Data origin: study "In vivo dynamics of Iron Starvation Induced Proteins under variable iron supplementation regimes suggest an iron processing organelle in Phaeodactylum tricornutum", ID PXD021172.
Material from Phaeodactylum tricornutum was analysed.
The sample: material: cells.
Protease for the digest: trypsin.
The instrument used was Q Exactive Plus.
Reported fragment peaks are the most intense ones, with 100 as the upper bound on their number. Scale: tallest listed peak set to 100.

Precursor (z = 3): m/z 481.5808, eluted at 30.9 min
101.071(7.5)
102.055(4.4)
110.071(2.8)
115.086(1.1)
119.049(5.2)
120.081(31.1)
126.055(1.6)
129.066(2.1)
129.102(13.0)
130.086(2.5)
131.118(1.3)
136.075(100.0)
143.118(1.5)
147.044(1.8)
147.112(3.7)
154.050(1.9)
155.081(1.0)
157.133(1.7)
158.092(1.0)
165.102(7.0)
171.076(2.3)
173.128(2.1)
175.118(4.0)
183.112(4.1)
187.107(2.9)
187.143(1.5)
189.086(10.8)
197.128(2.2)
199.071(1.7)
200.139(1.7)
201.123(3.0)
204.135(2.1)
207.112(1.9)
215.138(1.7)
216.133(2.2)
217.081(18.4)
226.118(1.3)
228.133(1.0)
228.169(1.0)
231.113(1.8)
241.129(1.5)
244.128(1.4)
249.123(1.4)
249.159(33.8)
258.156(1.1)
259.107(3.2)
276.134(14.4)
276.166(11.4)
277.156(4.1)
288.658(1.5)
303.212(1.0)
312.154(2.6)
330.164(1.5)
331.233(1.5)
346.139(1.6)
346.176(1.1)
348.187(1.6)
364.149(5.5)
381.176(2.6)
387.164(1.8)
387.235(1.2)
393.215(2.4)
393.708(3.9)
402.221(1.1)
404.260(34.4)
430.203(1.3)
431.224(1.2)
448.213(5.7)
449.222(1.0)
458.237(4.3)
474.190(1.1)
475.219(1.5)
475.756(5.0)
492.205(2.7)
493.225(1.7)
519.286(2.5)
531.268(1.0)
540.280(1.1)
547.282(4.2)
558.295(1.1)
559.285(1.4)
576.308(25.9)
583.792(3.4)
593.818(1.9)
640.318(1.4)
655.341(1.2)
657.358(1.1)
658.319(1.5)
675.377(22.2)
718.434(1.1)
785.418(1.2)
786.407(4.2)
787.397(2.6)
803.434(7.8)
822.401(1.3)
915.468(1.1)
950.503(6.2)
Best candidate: YLSEFQVGDTRK
Confidence in the match: 0.99
PTMs: none; Chemical formula: C64H99N17O21; Monoisotopic mass: 1441.7201 Da; Mass error: +0.3 ppm; Intensity explained: 78%; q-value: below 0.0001; Protein match: 14-3-3 domain-containing protein (PTTT1_LOCUS22223, A0A8J9X2B9); Position in protein: 126-137
Annotation: 136.08 imm(Y), 404.26 y3, 249.16 a2, 120.08 imm(F), 576.31 y5, 675.38 y6, 217.08 SE internal, 276.13 FQ internal, 129.10 y1-H2O, 189.09 SE-CO internal, 803.43 y7, 101.07 imm(Q), 950.50 y8, 364.15 SEF internal, 475.76 y8²⁺, 102.06 imm(E), 786.41 y7-NH3, 183.11 LS-H2O internal, 277.16 b2, 393.71 y7-NH3²⁺, 147.11 y1, 583.79 y10²⁺, 201.12 LS internal, 492.21 SEFQ internal, 312.15 LSE-H2O internal, 130.09 y1-NH3, 519.29 y4, 393.22 y7-H2O²⁺, 173.13 LS-CO internal, 199.07 SE-H2O internal, 493.23 b4, 200.14 QV-CO internal, 346.14 SEF-H2O internal, 288.66 y5²⁺, 475.22 b4-H2O, 330.16 LSE internal, 559.29 y5-NH3, 430.20 GDTR internal, 785.42 y7-H2O, 387.24 y3-NH3, 402.22 y7²⁺, 558.30 y5-H2O, 346.18 b3-H2O, 258.16 TR internal, 540.28 y9²⁺, 228.13 QV internal, 303.21 y2, 531.27 y9-H2O²⁺